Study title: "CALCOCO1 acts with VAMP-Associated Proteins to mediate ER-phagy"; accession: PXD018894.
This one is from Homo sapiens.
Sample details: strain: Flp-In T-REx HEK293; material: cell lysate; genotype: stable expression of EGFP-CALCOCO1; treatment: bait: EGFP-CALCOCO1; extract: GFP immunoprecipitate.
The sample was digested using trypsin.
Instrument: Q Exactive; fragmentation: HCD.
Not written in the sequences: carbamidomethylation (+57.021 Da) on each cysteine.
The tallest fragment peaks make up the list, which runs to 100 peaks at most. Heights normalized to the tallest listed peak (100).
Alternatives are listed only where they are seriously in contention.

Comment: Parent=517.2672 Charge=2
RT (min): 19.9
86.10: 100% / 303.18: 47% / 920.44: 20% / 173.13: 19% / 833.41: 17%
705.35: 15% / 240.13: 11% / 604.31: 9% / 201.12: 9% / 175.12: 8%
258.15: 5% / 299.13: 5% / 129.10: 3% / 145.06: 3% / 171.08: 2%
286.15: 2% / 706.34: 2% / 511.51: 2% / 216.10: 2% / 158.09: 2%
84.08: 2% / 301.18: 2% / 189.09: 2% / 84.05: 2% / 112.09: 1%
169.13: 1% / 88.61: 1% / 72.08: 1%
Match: LSQRDMQR
P(correct): 80%
Could also be: VTQENTSVR 10%
The fragments do not clearly separate these candidates.
Precursor neutral mass: 1032.520 Da
Peak annotations for the first candidate: 84.05 Imm-Q-NH3 | 86.10 Imm-L/I | 112.09 Imm-R-NH3 | 158.09 y1-NH3 | 173.13 a2 | 175.12 y1 | 201.12 b2 | 216.10 int SQ | 286.15 y2-NH3 | 301.18 a3 | 303.18 y2 | 705.35 y5 | 833.41 y6 | 920.44 y7